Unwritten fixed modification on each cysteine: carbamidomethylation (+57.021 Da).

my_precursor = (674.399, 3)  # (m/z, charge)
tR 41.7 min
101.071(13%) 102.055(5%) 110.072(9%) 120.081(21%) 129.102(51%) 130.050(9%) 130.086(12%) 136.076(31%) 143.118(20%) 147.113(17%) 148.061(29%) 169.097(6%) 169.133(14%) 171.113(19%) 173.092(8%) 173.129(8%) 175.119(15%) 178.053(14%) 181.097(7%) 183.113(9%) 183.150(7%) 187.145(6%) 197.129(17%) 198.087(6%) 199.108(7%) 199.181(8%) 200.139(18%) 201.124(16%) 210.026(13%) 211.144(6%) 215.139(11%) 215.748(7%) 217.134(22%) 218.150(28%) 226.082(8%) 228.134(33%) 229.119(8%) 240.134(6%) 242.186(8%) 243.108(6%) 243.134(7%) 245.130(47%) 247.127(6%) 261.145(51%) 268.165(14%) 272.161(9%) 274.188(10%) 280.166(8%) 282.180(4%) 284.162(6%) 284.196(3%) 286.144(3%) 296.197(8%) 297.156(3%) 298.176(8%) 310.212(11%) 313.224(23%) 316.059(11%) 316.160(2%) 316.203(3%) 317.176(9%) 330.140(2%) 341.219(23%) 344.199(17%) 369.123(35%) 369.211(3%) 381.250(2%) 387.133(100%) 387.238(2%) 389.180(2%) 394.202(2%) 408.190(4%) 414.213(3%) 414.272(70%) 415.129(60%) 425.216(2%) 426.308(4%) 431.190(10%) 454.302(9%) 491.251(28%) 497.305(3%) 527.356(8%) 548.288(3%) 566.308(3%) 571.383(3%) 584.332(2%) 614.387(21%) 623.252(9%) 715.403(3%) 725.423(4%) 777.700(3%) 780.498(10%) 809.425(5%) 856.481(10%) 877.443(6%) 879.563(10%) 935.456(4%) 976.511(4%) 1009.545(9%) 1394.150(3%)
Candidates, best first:
- LGGLLKPTVASQNQSLPVAK (99%)
PTMs: none
Elemental formula: C90H157N25O27
Intensity explained: 37%
Bonds covered: 12 of 19
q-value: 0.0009
Protein's organism: Mus musculus
Order not shown by the fragments: L1-G2, K6-T8, A10-Q12, N13-Q14, P17-V18
Marked peaks:
147.11	y1
218.15	y2
414.27	y4
527.36	y5
614.39	y6
856.48	y8
171.11	b2
228.13	b3
341.22	b4
454.30	b5
780.50	b8
879.56	b9
129.10	y1-18
130.09	y1-17
201.12	y2-17
725.42	y7-17
143.12	a2
200.14	a3
313.22	a4
426.31	a5
268.17	PVA internal
272.16	TVA internal
280.17	PTV-18 internal
284.20	GLL internal
298.18	PTV internal
310.21	LPV internal
330.14	SQN internal
369.21	PTVA internal
381.25	LPVA internal
101.07	immonium Q

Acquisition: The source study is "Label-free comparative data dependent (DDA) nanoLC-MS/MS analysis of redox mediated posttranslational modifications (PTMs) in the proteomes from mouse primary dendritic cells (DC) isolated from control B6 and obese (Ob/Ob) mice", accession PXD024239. The sample material stems from Mus musculus. Cleaved with trypsin. The mass spectrometer used for acquisition was Q Exactive HF.